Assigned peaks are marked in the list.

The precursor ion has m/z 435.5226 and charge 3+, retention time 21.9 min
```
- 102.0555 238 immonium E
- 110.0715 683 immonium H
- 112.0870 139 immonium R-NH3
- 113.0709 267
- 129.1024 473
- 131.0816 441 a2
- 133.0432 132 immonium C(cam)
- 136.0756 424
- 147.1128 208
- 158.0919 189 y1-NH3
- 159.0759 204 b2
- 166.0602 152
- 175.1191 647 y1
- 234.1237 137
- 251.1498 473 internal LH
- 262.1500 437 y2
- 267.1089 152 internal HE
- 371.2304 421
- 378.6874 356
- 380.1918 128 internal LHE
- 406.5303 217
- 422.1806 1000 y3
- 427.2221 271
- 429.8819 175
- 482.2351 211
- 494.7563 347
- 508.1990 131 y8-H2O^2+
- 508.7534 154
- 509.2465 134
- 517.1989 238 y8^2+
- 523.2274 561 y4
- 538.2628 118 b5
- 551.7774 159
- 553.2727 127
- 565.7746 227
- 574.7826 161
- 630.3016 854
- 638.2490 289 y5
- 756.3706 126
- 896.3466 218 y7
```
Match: GTLHEEN[+0.9840]TC[+57.0215]SR
Conf.: 0.99
Molecular formula: C50H81N17O22S
Theoretical neutral mass: 1303.5463 Da
Precursor mass error: -0.2 ppm
Bond coverage: 9 of 10
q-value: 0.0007
Protein match: Integrin beta-3 (Itgb3, O54890)
Position in protein: 648-658
Measured neutral mass: 1303.546 Da
Order not shown by the fragments: G1-T2

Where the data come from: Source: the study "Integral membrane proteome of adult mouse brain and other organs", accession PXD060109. The sample comes from Mus musculus. Experimental condition: genotype: wild type; material: spleen; extract: integral membrane fraction (carbonate-extracted); time: adult. Enzyme: trypsin.